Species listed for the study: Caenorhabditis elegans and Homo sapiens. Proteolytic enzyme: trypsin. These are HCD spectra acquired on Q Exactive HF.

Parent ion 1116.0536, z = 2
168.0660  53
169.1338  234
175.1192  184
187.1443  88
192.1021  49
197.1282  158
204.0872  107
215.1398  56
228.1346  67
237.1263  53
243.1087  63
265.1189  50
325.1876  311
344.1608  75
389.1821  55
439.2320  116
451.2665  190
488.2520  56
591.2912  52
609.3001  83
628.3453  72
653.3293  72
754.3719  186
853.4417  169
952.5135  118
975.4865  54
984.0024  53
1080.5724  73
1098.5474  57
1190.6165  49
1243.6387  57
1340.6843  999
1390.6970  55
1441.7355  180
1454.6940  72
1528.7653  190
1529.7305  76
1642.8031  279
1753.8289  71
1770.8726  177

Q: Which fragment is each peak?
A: y_11 1340.6843, int PVQ 325.1876, y_14 1642.8031, int PV-28 169.1338, y_3 451.2665, y_13 1528.7653, y_6 754.3719, y_1 175.1192, y_12 1441.7355, y_15 1770.8726, y_7 853.4417, int PV 197.1282, y_8 952.5135, int PVQN 439.2320, b_3-18 344.1608, y_9 1080.5724, y_5 653.3293, y_15-17 1753.8289, int VQ 228.1346, int QN 243.1087, y_10 1243.6387, int PYQV 488.2520, int PYQ 389.1821, y_17-17^2 975.4865, y_17^2 984.0024, a_2 237.1263, b_2 265.1189

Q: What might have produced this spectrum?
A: YTPVQNSTPYQVVTSDYIR [high, 99%]

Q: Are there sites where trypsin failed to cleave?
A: No missed cleavages.

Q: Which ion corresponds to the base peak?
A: The signal at m/z 1340.6843 is annotated y_11: the last 11 residues (PYQVVTSDYIR), charge 1+.

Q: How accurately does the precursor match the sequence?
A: Theory gives m/z 1116.0526; the error is then +0.9 ppm.